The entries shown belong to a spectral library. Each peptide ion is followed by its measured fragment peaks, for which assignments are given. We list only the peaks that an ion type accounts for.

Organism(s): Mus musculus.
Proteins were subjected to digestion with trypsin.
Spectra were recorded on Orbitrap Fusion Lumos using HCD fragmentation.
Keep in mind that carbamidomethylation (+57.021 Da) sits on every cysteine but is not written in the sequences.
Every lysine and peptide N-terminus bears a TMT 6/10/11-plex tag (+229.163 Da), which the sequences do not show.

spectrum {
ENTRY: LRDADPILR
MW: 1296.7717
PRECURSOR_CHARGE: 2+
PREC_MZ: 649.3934
158.0923[2] = y1-NH3
175.1189[20] = y1
183.1491[5] = int(PI-CO)
211.1441[5] = int(PI)
230.1701[8] = cleaved tag
271.1766[6] = y2-NH3
288.2029[2] = y2
315.2593[2] = a1
324.2283[2] = int(PIL)
343.2543[3] = b1
400.7270[17] = b5^2
449.2534[5] = b6^2
480.3295[2] = y4-H2O
481.3134[7] = y4-NH3
498.3402[100] = y4
499.3550[3] = b2
505.7958[3] = b7^2
562.3369[2] = b8^2
597.3561[6] = b3-NH3
614.3826[5] = b3
640.8804[18] = p-NH3^2
668.3925[2] = b4-NH3
684.4044[3] = y6
685.4191[3] = b4
782.4350[1] = b5-H2O
783.4202[34] = b5-NH3
799.4331[2] = y7
800.4467[86] = b5
982.5891[3] = a7
993.5559[3] = b7-NH3
1010.5834[3] = b7
1095.6727[5] = a8
1123.6636[2] = b8
}
Match probability: 0.99

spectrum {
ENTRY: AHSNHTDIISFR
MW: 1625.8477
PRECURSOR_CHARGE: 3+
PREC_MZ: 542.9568
120.0808[14] = imm F
158.0924[11] = y1-NH3
175.1189[33] = y1
201.1235[10] = int(IS)
207.1128[14] = int(SF-CO)
219.6368[13] = b2^2
229.1181[7] = int(DI)
230.1701[22] = cleaved tag
235.1076[9] = int(SF)
273.2125[13] = a1
301.2074[37] = b1
305.1609[15] = y2-NH3
311.1690[9] = b4-H2O^2
320.1744[8] = b4^2
322.1875[10] = y2
330.1661[8] = int(TDI)
380.1906[18] = b5-NH3^2
388.7039[15] = b5^2
392.1930[21] = y3-NH3
409.2195[24] = y3
410.2715[16] = a2
430.2222[9] = b6-H2O^2
430.7149[6] = b6-NH3^2
438.2664[48] = b2
439.2280[6] = b6^2
485.7592[12] = y8-H2O^2
487.7359[26] = b7-H2O^2
488.2283[23] = b7-NH3^2
496.7413[42] = b7^2
497.3036[11] = a3
505.2767[6] = y4-NH3
507.2879[8] = b3-H2O
522.3036[41] = y4
525.2985[34] = b3
536.9530[7] = p-H2O^3
611.3462[25] = a4
621.3306[17] = b4-H2O
635.3875[100] = y5
639.3410[93] = b4
750.4141[87] = y6
833.4507[10] = y7-H2O
851.4614[88] = y7
970.5084[7] = y8-H2O
988.5198[14] = y8
1189.5940[7] = y10
}
Match probability: 0.99

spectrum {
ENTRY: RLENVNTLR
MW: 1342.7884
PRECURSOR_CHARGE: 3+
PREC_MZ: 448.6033
158.0923[19] = y1-NH3
175.1188[100] = y1
193.6391[17] = b1^2
230.1700[34] = cleaved tag
271.1767[15] = y2-NH3
288.2028[18] = y2
314.7027[23] = b3^2
371.7242[47] = b4^2
389.2507[21] = y3
421.2585[25] = b5^2
442.9283[8] = p-NH3^3
478.2800[87] = b6^2
482.3289[51] = b2-NH3
486.2672[24] = y4-NH3
503.2939[65] = y4
519.7987[17] = b7-H2O^2
528.8039[18] = b7^2
602.3625[25] = y5
611.3713[61] = b3-NH3
628.3986[9] = b3
716.4052[27] = y6
725.4144[51] = b4-NH3
742.4409[18] = b4
824.4813[9] = b5-NH3
845.4470[17] = y7
955.5527[12] = b6
958.5298[15] = y8
}
Match probability: 0.99

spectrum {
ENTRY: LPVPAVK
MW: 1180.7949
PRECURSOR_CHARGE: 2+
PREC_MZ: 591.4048
169.0971[4] = int(PA)
169.1335[5] = int(PV-CO)
197.1284[3] = int(PV)
230.1701[65] = cleaved tag
268.1656[4] = int(VPA)
315.2595[35] = a1
322.2208[6] = y4^2
343.2544[46] = b1
365.2185[2] = int(PVPA)
376.2759[20] = y1
440.3072[8] = b2
464.2874[2] = int(PVPAV)
475.3444[14] = y2
511.3807[8] = a3
539.3758[14] = b3
546.3815[6] = y3
625.4235[1] = y4-H2O
643.4342[100] = y4
679.4703[1] = a5
707.4653[4] = b5
742.5027[6] = y5
778.5390[1] = a6
806.5345[2] = b6
839.5553[56] = y6
}
Match probability: 0.99

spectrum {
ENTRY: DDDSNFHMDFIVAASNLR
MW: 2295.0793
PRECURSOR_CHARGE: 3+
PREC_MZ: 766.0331
120.0806[49] = imm F
175.1187[15] = y1
202.0820[5] = int(SN)
230.1698[18] = cleaved tag
263.1024[5] = int(DF)
269.1064[5] = int(HM)
271.1763[6] = y2-NH3
288.2030[6] = y2
376.1863[4] = int(DFI)
384.1337[8] = int(HMD)
394.1431[6] = int(MDF)
460.2238[10] = b2
489.2777[6] = y4
530.7306[19] = b7^2
531.2018[4] = int(FHMD)
560.3156[9] = y5
575.2509[26] = b3
596.2511[6] = b8^2
631.3519[28] = y6
644.2745[7] = b4-H2O
645.2540[5] = b9-NH3^2
645.7518[5] = b9-NH3^2 isotope
653.7642[37] = b9^2
654.2654[46] = b9^2 isotope
662.2833[16] = b4
727.2981[9] = b10^2
727.8001[13] = b10^2 isotope
730.4205[47] = y7
748.3306[22] = a5
758.3158[7] = b5-H2O
776.3260[100] = b5
843.5046[22] = y8
895.3992[56] = b14-H2O^2
923.3939[96] = b6
990.5724[36] = y9
1105.5997[44] = y10
1106.6025[45] = y10 isotope
1236.6405[40] = y11
1237.6429[48] = y11 isotope
1373.6956[4] = y12
}
Match probability: 0.99

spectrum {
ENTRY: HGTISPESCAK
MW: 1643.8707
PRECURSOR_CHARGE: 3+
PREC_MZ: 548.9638
133.0429[4] = imm C(cam)
157.0970[5] = int(SP-CO)
185.0920[7] = int(SP)
199.1077[23] = int(PE-CO)
227.1026[29] = int(PE)
230.1701[47] = cleaved tag
248.0697[5] = int(SC)
254.1476[6] = b3-H2O^2
263.1528[11] = b3^2
296.1241[10] = int(SPE-H2O)
304.1753[6] = y3^2
310.6898[3] = b4-H2O^2
314.1348[17] = int(SPE)
319.6951[4] = b4^2
339.2340[6] = a1
354.2057[29] = b5-H2O^2
363.2108[13] = b5^2
367.2292[17] = b1
376.2758[68] = y1
411.7371[9] = b6^2
424.2508[14] = b2
447.3130[78] = y2
451.7340[8] = y6-H2O^2
460.7390[11] = y6^2
476.2590[4] = b7^2
497.3032[15] = a3
507.2874[16] = b3-H2O
525.2984[79] = b3
607.3436[48] = y3
610.3871[19] = a4
620.3719[9] = b4-H2O
638.3822[44] = b4
676.3647[7] = y4-H2O
694.3754[100] = y4
697.4190[18] = a5
707.4039[58] = b5-H2O
725.4141[60] = b5
805.4075[21] = y5-H2O
823.4176[32] = y5
902.4576[4] = y6-H2O
920.4700[27] = y6
923.5131[5] = a7
951.5088[9] = b7
1007.5000[4] = y7
1020.5297[5] = b8-H2O
}
Match probability: 0.99